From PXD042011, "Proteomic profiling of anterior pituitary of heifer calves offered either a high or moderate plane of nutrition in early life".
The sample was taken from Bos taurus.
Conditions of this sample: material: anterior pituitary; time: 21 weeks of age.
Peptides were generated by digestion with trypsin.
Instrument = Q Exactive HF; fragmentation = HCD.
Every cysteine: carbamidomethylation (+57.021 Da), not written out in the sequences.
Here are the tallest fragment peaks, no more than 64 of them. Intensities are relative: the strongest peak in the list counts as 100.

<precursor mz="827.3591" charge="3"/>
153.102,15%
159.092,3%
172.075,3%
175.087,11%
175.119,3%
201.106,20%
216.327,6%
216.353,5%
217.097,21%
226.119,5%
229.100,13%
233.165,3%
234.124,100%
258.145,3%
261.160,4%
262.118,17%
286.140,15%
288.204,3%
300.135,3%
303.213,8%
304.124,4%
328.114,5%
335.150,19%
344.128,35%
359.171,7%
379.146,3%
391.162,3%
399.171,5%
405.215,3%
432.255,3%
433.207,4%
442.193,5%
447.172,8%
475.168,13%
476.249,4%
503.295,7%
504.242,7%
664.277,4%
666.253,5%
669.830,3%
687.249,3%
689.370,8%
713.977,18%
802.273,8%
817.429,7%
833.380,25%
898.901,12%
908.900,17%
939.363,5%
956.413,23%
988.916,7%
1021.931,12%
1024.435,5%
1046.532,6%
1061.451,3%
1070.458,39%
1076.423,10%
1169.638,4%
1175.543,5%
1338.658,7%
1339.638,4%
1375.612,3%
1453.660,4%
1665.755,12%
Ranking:
  GDLFACPQTDSLVHCISEDCR: 99%
Mods: only the fixed ones
Formula: C101H158N30O37S3
Explained intensity: 19%
Backbone bonds with an ion: 10 of 20
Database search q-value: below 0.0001
Protein's organism: Bos taurus
Measured neutral mass: 2479.055 Da
Order not shown by the fragments: G1-L3, P7-D10, S11-V13, C15-I16, S17-D19
Fragment annotation:
ion	m/z
y1	175.119
a3	258.145
b3	286.140
y2	335.150
a4	405.215
b4	433.207
a5	476.249
b5	504.242
b6	664.277
y5	666.253
b16-H2O++	898.901
y15++	908.900
y7	939.363
y16++	988.916
y17++	1024.435
y8	1076.423
y11	1375.612